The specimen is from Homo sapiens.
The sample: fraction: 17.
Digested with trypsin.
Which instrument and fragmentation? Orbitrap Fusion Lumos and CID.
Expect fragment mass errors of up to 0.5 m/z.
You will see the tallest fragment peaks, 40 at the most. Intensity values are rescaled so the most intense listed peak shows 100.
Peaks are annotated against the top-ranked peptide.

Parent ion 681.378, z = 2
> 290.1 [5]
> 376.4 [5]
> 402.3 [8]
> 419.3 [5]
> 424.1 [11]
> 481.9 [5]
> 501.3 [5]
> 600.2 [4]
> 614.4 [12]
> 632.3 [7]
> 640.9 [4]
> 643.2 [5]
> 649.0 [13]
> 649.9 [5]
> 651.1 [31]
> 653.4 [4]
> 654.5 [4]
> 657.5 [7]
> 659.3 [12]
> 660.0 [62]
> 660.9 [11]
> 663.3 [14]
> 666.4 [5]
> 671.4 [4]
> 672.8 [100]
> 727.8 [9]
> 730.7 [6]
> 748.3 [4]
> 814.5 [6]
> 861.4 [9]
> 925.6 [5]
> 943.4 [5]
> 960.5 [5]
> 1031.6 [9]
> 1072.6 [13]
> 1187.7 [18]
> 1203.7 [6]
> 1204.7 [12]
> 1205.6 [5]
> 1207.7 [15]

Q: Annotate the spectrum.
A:
- 290.1: y2+
- 419.3: y3+
- 748.3: y6+
- 861.4: y7+
- 960.5: y8+
- 1031.6: y9+
- 402.3: b2+
- 501.3: b3+
- 614.4: b4+
- 814.5: b6+
- 1072.6: b8+
- 1187.7: b9+
- 925.6: b7-H2O+
- 672.8: precursor-H2O++

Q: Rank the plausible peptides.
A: [+229.1629]-TAVLLSEEDR
Probability correct: 0.99

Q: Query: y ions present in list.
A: y2, y3, y6, y7, y8 and y9.

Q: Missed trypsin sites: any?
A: No.

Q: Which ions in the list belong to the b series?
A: b2, b3, b4, b6, b8 and b9.